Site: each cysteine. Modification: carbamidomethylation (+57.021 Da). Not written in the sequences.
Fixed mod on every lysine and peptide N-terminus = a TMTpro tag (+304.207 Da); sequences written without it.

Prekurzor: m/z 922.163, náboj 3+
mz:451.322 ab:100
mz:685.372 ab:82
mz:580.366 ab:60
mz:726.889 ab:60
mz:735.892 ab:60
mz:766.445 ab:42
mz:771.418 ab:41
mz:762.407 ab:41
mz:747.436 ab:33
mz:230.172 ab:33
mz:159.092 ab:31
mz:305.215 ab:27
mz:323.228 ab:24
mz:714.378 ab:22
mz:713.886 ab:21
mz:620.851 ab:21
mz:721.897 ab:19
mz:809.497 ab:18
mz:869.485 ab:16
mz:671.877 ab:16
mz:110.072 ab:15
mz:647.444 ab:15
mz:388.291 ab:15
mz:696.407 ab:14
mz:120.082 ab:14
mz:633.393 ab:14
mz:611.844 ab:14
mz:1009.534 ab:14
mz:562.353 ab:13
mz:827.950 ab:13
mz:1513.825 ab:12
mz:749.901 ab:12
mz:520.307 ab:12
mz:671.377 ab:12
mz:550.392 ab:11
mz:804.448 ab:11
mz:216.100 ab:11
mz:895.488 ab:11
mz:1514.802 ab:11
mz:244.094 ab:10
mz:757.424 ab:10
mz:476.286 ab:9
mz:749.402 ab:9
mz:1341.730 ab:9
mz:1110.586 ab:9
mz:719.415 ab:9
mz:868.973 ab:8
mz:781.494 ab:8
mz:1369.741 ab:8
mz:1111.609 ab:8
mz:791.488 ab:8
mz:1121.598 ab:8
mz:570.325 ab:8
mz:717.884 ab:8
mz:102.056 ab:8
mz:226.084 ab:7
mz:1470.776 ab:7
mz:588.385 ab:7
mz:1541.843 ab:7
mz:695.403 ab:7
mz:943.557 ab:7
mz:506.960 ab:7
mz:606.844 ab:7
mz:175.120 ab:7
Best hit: RTFLETSTETALTNEWEK
Confidence in the match: confident
Monoisotopic mass: 2763.4576 Da; Bond coverage: 12 of 17; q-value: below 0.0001; Source protein: Band 4.1-like protein 3 (Epb41l3, Q9WV92); Residues: 579-596
Marked peaks: E immonium 102.056 | F immonium 120.082 | W immonium 159.092 | TN internal 216.100 | NE-18 internal 226.084 | NE internal 244.094 | tag ion 305.215 | y1 451.322 | b5^2 476.286 | y2-18 562.353 | b7^2 570.325 | y2 580.366 | b8-18^2 611.844 | b8^2 620.851 | b9^2 685.372 | b10-18^2 726.889 | b10^2 735.892 | b11-18^2 762.407 | y3 766.445 | b11^2 771.418 | b12^2 827.950 | b13-18^2 869.485 | y4 895.488 | y5 1009.534 | y6 1110.586 | b9 1369.741 | b10 1470.776 | a11 1513.825 | b11 1541.843

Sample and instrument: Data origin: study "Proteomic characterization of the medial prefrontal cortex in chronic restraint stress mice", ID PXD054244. Sample source (organism): Mus musculus. Sample details: material: medial prefrontal cortex. Proteins were cut into peptides with trypsin. Which instrument? Orbitrap Fusion Lumos.